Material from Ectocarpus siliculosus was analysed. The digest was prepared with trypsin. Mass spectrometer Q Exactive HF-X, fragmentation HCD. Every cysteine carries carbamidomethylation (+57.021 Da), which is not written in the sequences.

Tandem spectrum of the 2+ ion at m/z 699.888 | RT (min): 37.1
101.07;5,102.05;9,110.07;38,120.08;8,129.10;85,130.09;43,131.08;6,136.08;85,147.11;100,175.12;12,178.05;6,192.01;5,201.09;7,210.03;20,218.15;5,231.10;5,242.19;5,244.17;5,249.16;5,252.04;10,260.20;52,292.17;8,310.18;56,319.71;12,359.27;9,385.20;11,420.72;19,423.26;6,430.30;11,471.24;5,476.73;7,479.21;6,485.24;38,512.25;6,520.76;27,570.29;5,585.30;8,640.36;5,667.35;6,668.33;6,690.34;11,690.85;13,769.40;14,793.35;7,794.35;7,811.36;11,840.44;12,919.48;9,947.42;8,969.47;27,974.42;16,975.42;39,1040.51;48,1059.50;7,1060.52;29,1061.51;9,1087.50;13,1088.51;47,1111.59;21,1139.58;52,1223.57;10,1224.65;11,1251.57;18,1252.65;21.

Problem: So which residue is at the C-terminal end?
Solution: K, lysine.

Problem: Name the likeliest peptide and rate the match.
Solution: ARANINEAEAVIK
Reliability: almost certain

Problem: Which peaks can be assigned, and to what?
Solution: 147.11 [y1], 260.20 [y2], 359.27 [y3], 430.30 [y4], 769.40 [b7], 385.20 [b7++], 840.44 [b8], 420.72 [b8++], 969.47 [b9], 485.24 [b9++], 1040.51 [b10], 520.76 [b10++], 1139.58 [b11], 570.29 [b11++], 1252.65 [b12], 129.10 [y1-H2O], 130.09 [y1-NH3], 242.19 [y2-H2O], 476.73 [b9-NH3++], 512.25 [b10-NH3++], 1111.59 [a11], 201.09 [internal EA], 102.05 [immonium E]
Likely also present: RTESYSSYIYK (2+), giving 310.18 [y2], 423.26 [y3], 811.36 [b7], 974.42 [b8], 1087.50 [b9]